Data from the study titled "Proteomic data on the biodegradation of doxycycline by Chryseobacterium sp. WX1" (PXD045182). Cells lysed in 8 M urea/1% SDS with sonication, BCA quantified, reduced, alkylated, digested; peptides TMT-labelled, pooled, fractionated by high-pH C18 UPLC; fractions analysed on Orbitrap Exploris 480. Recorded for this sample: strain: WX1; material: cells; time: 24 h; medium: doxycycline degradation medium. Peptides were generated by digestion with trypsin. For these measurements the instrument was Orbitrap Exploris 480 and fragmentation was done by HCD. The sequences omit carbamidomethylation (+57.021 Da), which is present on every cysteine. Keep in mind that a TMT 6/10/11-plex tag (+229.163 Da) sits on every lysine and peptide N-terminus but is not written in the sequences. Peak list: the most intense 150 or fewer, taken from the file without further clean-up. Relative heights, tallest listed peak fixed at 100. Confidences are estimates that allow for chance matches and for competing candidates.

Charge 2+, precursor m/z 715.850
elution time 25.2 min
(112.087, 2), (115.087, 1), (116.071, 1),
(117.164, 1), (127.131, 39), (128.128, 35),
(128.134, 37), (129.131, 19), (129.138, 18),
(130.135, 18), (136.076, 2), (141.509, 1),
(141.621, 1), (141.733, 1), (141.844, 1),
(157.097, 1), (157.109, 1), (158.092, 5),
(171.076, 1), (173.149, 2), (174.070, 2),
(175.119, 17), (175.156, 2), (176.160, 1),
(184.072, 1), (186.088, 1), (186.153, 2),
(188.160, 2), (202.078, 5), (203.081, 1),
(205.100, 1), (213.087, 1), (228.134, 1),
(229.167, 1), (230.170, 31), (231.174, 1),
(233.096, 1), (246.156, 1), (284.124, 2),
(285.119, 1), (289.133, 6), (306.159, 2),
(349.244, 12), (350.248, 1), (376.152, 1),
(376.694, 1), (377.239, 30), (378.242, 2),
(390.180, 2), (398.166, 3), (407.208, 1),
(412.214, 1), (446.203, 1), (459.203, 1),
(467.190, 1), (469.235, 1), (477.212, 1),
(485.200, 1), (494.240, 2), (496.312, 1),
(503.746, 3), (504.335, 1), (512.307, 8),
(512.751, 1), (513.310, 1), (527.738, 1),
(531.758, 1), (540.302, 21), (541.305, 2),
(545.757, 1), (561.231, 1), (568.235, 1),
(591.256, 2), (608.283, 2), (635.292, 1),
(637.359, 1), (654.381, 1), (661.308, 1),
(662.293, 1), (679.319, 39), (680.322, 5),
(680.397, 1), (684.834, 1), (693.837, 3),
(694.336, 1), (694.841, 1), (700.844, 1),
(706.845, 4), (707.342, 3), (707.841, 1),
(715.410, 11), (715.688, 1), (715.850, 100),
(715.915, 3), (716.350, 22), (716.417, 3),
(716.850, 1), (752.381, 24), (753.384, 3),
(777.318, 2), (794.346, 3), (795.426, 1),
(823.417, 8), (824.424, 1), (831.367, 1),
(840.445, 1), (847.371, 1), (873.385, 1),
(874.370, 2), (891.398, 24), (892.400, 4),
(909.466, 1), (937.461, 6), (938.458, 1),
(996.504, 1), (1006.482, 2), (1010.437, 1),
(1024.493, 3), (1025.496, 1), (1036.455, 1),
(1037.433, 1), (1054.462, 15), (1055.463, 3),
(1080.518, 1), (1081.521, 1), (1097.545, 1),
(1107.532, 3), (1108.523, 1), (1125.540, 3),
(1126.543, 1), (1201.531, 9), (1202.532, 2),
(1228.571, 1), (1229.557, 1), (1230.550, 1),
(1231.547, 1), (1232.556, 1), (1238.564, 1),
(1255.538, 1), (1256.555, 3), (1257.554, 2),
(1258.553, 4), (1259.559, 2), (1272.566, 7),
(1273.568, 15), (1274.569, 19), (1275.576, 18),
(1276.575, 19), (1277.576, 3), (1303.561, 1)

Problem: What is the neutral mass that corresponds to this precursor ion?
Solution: The expression (m/z − 1.00728) × 2 evaluates to 1429.685 Da.

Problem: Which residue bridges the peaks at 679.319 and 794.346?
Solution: The step is 115.027; aspartate (D) has residue mass 115.027 and matches it.

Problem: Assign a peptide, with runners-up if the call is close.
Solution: FYPDANSTMR
Confidence in the match: 99%

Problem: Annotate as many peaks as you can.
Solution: 112.087: R-NH3 immonium, 127.131: tag reporter, 128.128: tag reporter, 128.134: tag reporter, 129.131: tag reporter, 129.138: tag reporter, 130.135: tag reporter, 136.076: Y immonium, 157.109: y1-H2O, 158.092: y1-NH3, 175.119: y1, 186.088: int. AN, 205.100: int. TM-CO, 213.087: int. PD, 230.170: whole tag, 231.174: whole tag 13C, 233.096: int. TM, 284.124: int. PDA, 289.133: y2-NH3, 306.159: y2, 349.244: a1, 350.248: a1 13C, 376.152: int. YPD, 377.239: b1, 378.242: b1 13C, 390.180: y3-NH3, 398.166: int. PDAN, 407.208: y3, 446.203: y8²⁺, 477.212: y4-NH3, 485.200: int. PDANS, 494.240: y4, 512.307: a2, 513.310: a2 13C, 527.738: y9²⁺, 540.302: b2, 541.305: b2 13C, 591.256: y5-NH3, 608.283: y5, 637.359: b3, 661.308: y6-H2O, 662.293: y6-NH3, 679.319: y6, 680.322: y6 13C, 706.845: precursor-H2O²⁺, 707.342: precursor-H2O²⁺ 13C, 707.841: precursor-H2O²⁺ 13C2, 715.850: precursor²⁺, 716.350: precursor²⁺ 13C, 716.850: precursor²⁺ 13C2, 752.381: b4, 753.384: b4 13C, 777.318: y7-NH3, 794.346: y7, 795.426: a5, 823.417: b5, 824.424: b5 13C, 873.385: y8-H2O, 874.370: y8-NH3, 891.398: y8, 892.400: y8 13C, 909.466: a6, 937.461: b6, 938.458: b6 13C, 996.504: a7, 1006.482: b7-H2O, 1024.493: b7, 1025.496: b7 13C, 1036.455: y9-H2O, 1037.433: y9-NH3, 1054.462: y9, 1055.463: y9 13C, 1097.545: a8, 1107.532: b8-H2O, 1125.540: b8, 1126.543: b8 13C, 1238.564: b9-H2O